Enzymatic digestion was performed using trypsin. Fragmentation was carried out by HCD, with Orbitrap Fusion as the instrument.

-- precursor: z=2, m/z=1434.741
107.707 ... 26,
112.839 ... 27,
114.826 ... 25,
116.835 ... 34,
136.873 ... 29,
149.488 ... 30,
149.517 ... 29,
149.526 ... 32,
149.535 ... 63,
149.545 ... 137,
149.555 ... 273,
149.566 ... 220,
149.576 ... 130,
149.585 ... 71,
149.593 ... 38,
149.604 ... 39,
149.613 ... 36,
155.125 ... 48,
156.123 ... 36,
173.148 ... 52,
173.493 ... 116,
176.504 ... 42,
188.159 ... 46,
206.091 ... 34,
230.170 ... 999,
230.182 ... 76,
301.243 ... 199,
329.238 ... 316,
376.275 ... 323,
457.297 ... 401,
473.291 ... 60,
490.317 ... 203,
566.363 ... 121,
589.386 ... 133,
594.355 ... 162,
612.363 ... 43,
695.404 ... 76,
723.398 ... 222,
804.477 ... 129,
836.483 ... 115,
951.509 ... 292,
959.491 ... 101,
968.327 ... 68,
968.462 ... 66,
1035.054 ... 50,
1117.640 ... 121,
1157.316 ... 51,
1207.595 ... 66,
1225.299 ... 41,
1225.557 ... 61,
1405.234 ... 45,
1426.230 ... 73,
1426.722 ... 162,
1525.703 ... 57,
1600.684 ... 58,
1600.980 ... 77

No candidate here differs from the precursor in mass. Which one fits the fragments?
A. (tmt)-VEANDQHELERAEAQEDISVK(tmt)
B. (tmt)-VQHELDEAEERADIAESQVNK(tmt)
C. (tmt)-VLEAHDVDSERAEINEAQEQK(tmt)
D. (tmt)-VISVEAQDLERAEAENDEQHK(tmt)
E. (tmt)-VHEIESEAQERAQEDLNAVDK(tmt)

(tmt)-VQHELDEAEERADIAESQVNK(tmt), labeled B. Matched fragment ions of the b and y series: 2 for A, 12 for B, 2 for C, 2 for D and 2 for E.

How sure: high, 99%
Marked peaks: [(230.170, "tag ion"), (301.243, "a1"), (329.238, "b1"), (376.275, "y1"), (457.297, "b2"), (473.291, "y2-NH3"), (490.317, "y2"), (566.363, "a3"), (589.386, "y3"), (594.355, "b3"), (695.404, "a4"), (723.398, "b4"), (804.477, "y5"), (836.483, "b5"), (951.509, "b6"), (959.491, "y15²⁺"), (1117.640, "y8"), (1426.230, "prec-NH3²⁺"), (1426.722, "prec-NH3²⁺ iso1")]